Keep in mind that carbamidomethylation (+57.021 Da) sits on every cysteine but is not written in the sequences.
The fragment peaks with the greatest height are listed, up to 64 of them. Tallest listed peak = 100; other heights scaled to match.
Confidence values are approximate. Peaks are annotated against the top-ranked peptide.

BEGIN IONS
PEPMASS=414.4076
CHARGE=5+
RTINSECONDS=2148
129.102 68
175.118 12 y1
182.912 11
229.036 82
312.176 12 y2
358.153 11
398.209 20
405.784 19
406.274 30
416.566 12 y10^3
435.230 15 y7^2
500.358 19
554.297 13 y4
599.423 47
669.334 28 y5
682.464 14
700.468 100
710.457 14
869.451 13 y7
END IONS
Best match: KEVSM[Oxidation]DDHKLSLDELHR (probable, 90%)
Modifications: oxidation on M5 | Monoisotopic mass: 2067.0055 Da | Intensity explained: 19% | Bonds covered: 6 of 16 | Protein match: Sodium/potassium-transporting ATPase subunit alpha-1 (ATP1A1, P05023) | Neutral mass: 2067.002 Da | Order not shown by the fragments: K1-D7, H8-L10, S11-L12, E14-L15

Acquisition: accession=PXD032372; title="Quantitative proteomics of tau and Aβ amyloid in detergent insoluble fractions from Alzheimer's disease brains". The biological source of the sample is Homo sapiens. Experimental condition: material: frontal cortex; clinical group: Alzheimer's disease. Digestion enzyme: Lys-N. These are HCD spectra acquired on Orbitrap Eclipse.